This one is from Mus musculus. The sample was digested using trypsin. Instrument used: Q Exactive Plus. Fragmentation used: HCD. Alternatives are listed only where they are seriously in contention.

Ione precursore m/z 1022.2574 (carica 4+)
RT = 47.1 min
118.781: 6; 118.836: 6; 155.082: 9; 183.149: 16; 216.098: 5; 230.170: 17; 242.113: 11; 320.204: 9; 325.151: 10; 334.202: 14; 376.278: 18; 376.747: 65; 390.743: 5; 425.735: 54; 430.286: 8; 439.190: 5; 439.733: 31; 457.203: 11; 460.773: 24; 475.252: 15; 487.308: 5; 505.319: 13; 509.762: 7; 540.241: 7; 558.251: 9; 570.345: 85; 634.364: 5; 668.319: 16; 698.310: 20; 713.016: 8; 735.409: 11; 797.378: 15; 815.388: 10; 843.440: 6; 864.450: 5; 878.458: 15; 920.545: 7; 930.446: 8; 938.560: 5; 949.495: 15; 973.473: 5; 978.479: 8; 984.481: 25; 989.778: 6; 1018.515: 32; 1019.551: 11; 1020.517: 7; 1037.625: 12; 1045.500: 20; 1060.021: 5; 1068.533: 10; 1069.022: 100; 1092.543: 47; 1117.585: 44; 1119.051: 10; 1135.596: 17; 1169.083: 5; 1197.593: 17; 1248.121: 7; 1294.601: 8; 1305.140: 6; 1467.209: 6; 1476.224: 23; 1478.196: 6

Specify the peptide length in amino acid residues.
The peptide is 33 residues long.

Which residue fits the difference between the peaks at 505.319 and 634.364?
The gap amounts to 129.045; the matching residue is glutamate (E) at residue mass 129.043.

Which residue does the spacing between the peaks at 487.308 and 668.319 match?
The gap equals 181.011 and corresponds to threonine (T) with phosphorylation, which has a residue mass of 181.014.

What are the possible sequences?
(tmt)-TVGT(ph)PIASVPGSTNTGTVPGSEK(tmt)DSDPMETEEK(tmt) (high)

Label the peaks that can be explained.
[(376.278, "y1"), (505.319, "y2"), (634.364, "y3"), (735.409, "y4"), (864.450, "y5"), (1092.543, "y7"), (1294.601, "y9"), (1069.022, "y15²⁺"), (713.016, "y15³⁺"), (1169.083, "y17²⁺"), (1197.593, "y18²⁺"), (1248.121, "y19²⁺"), (1305.140, "y20²⁺"), (1476.224, "y24²⁺"), (984.481, "y24³⁺"), (430.286, "b2"), (487.308, "b3"), (668.319, "b4"), (878.458, "b6"), (949.495, "b7"), (1135.596, "b9"), (1060.021, "y15-H2O²⁺"), (1467.209, "y24-H2O²⁺"), (570.345, "b4-H3PO4"), (938.560, "b8-H3PO4"), (1018.515, "b8-H2O"), (1037.625, "b9-H3PO4"), (1117.585, "b9-H2O"), (155.082, "int PG"), (216.098, "int TN"), (242.113, "int PGS"), (457.203, "int PGSTN"), (558.251, "int PGSTNT"), (843.440, "int PGSEK(tmt)D"), (230.170, "intact tag")]

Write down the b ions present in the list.
b2, b3, b4, b6, b7 and b9.

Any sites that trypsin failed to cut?
1, after K23.